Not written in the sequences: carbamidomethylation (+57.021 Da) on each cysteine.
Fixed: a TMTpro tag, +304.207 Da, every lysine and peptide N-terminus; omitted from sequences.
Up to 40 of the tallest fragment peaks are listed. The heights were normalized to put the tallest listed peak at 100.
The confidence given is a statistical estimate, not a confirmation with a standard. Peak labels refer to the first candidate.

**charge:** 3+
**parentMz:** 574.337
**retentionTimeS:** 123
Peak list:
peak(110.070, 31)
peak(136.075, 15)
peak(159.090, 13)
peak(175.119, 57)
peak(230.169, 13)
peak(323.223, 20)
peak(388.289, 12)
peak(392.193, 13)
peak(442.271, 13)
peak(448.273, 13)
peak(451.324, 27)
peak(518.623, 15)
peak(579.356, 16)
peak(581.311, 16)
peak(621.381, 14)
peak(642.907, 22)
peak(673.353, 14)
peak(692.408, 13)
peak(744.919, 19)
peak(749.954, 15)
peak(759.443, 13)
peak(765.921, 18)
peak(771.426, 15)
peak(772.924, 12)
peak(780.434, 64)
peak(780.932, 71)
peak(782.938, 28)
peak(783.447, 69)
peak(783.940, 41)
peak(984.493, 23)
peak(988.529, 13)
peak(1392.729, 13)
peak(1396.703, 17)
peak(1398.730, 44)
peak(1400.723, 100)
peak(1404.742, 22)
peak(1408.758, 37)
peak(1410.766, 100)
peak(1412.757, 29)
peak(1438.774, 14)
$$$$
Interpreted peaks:
175.12: y1
581.31: y5
984.49: y8
621.38: b5++
692.41: b7++
392.19: y3-NH3
136.08: imm(Y)
Ranked matches:
- KFQQTAAYR 90%
Mods: only the fixed ones
Theoretical neutral mass: 1719.9917 Da
Backbone bonds with an ion: 5 of 8
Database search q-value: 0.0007
Source protein: Leucine zipper transcription factor-like protein 1 (LZTFL1, Q9NQ48)
Order taken from the database: F2-Q4

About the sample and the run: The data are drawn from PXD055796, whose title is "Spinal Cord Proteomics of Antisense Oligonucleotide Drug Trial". This one is from Homo sapiens. Recorded for this sample: run type: fraction series; material: spinal cord tissue; extract: high-pH reversed-phase peptide fraction; fraction: 23. The peptides come from proteins digested with trypsin. Precursors were fragmented using HCD; instrument: Orbitrap Astral.